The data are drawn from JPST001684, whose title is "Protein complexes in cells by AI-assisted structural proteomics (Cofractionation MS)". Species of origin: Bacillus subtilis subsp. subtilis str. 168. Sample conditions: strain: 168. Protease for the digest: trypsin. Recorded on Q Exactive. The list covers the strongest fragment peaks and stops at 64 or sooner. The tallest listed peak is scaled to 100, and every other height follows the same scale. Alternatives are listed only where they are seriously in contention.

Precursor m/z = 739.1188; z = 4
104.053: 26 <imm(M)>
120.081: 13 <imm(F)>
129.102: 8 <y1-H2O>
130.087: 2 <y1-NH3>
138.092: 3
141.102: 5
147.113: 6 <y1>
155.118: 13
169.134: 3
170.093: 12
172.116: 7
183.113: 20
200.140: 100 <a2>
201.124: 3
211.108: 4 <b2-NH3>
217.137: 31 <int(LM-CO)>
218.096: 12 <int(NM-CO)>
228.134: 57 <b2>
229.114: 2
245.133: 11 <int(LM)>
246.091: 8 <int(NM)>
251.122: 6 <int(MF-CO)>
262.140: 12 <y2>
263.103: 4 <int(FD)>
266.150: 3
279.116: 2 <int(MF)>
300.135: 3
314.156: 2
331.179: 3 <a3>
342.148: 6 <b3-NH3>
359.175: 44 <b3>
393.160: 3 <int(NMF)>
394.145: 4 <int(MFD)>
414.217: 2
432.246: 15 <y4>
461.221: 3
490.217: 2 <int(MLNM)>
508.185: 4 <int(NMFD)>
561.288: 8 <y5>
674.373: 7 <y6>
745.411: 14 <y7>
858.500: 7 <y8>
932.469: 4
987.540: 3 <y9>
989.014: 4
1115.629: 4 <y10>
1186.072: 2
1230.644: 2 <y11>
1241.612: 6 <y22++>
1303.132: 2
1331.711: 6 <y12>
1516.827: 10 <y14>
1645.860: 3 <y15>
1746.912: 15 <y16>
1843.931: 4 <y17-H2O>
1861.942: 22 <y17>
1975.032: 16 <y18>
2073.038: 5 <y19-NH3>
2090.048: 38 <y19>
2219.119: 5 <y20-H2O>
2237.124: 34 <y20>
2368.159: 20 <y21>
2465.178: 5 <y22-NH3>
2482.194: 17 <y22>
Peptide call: NLMLNMFDIDTEGKTDKEIALEGIDK [firm, 99%]
Modified residues: none
Chemical formula: C127H209N31O45S2
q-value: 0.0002
Protein match: Probable NADH-dependent butanol dehydrogenase 2 (yugK, O05240)
Protein's organism: Bacillus subtilis
Observed mass: 2952.446 Da